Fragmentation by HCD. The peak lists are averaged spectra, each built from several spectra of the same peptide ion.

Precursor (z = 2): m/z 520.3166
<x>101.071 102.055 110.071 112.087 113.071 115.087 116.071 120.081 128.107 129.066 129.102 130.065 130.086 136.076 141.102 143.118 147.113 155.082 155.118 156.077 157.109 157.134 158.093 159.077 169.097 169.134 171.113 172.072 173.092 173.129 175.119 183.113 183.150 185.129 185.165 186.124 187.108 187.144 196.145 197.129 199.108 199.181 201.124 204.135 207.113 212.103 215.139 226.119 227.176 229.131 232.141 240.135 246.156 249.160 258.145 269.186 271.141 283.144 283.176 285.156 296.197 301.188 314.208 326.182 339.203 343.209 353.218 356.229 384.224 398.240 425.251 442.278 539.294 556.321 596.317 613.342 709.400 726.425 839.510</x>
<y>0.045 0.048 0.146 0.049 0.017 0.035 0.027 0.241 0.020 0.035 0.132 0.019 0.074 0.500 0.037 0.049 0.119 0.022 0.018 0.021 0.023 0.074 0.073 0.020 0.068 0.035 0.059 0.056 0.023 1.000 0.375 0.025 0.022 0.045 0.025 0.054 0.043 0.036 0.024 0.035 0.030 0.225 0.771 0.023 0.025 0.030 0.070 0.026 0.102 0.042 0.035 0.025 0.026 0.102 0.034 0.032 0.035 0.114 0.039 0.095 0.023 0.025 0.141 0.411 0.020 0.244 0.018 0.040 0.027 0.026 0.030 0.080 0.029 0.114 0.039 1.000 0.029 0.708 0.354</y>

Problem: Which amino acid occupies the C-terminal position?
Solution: That is arginine (R).

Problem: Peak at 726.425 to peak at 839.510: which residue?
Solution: Between the peaks lies a gap of 113.085, matching leucine or isoleucine (L/I), for which the residue mass is 113.084.

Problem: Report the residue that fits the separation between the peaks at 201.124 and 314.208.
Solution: The spacing of 113.084 matches leucine or isoleucine (L/I), whose residue mass is 113.084.

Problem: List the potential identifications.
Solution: SLLLGNVPAR (99%)

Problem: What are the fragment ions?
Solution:
| m/z | ion |
|---|---|
| 175.119 | y1 |
| 246.156 | y2 |
| 343.209 | y3 |
| 442.278 | y4 |
| 556.321 | y5 |
| 613.342 | y6 |
| 726.425 | y7 |
| 839.510 | y8 |
| 201.124 | b2 |
| 314.208 | b3 |
| 157.109 | y1-18 |
| 158.093 | y1-17 |
| 229.131 | y2-17 |
| 326.182 | y3-17 |
| 425.251 | y4-17 |
| 539.294 | y5-17 |
| 596.317 | y6-17 |
| 709.400 | y7-17 |
| 183.113 | b2-18 |
| 296.197 | b3-18 |
| 173.129 | a2 |
| 141.102 | PA-28 internal |
| 143.118 | LG-28 internal |
| 169.097 | PA internal |
| 169.134 | VP-28 internal |
| 171.113 | LG internal |
| 172.072 | GN internal |
| 197.129 | VP internal |
| 199.181 | LL-28 internal |
| 227.176 | LL internal |
| 271.141 | GNV internal |
| 285.156 | LGN internal |
| 384.224 | LGNV internal |
| 398.240 | LLGN internal |
| 112.087 | imm(R-17) |

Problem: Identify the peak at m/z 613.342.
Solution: That's y6 at m/z 613.342, in other words the last 6 residues (GNVPAR), charge 1+.